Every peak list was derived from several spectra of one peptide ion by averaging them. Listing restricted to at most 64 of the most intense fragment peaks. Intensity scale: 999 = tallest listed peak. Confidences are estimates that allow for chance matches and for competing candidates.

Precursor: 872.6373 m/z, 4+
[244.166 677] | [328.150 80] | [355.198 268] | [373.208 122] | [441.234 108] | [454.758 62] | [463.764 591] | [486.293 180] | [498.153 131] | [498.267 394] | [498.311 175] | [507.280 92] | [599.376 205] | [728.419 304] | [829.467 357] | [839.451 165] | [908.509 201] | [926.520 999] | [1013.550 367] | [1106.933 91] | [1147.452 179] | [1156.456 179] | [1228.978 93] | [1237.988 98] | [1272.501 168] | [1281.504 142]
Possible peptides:
1) C[Carbamidomethyl]PKC[Carbamidomethyl]KAPDQYGDNC[Carbamidomethyl]EVC[Carbamidomethyl]GATYSPTELIEPK	90%
Modifications: carbamidomethylation on C1, carbamidomethylation on C4, carbamidomethylation on C14 and carbamidomethylation on C17 | Molecular formula: C146H227N39O52S4 | Bond coverage: 9 of 29 | Residues whose order the peaks leave open: C1-T20, P29-K30
Marked peaks: 926.520 = y8+, 244.166 = y2+, 463.764 = y8++, 1013.550 = y9+, 829.467 = y7+, 728.419 = y6+, 355.198 = y3-H2O+, 599.376 = y5+, 908.509 = y8-H2O+, 486.293 = y4+, 1147.452 = b20-H2O++, 1156.456 = b20++, 1272.501 = b22-H2O++, 1281.504 = b22++, 373.208 = y3+, 441.234 = int(PTEL), 1237.988 = b21++, 507.280 = y9++, 328.150 = int(PTE), 454.758 = y8-H2O++

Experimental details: Organism: Escherichia coli. The spectra were recorded with HCD fragmentation.